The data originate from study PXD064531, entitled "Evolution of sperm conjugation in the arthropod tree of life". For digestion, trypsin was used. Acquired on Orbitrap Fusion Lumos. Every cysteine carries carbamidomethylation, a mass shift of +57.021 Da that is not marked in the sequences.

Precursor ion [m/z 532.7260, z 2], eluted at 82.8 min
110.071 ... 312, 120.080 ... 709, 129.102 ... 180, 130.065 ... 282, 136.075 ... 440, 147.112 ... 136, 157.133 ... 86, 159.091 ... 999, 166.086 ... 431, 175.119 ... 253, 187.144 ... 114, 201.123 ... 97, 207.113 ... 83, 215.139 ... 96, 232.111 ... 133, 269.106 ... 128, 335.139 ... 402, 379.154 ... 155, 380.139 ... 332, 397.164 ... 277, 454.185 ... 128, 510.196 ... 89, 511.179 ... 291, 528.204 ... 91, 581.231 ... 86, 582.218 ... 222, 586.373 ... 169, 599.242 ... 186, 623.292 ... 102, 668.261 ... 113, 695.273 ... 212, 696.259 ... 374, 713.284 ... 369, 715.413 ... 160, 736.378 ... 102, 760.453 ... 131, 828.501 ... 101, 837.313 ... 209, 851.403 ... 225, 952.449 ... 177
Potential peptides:
1) QMHMANWF, probability 0.99
PTMs: none
Elemental formula: C48H65N13O11S2
Theoretical neutral mass: 1063.4368 Da
Explained intensity: 60%
Bonds covered: 5 of 7
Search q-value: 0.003
Peptide ends: one end was not made by the enzyme
Assignments:
- 166.086: y1
- 397.164: b3
- 528.204: b4
- 599.242: b5
- 713.284: b6
- 379.154: b3-H2O
- 380.139: b3-NH3
- 510.196: b4-H2O
- 511.179: b4-NH3
- 581.231: b5-H2O
- 582.218: b5-NH3
- 695.273: b6-H2O
- 696.259: b6-NH3
- 232.111: a2
- 269.106: int MH
- 454.185: int HMAN
- 110.071: immonium H
- 120.080: immonium F
- 159.091: immonium W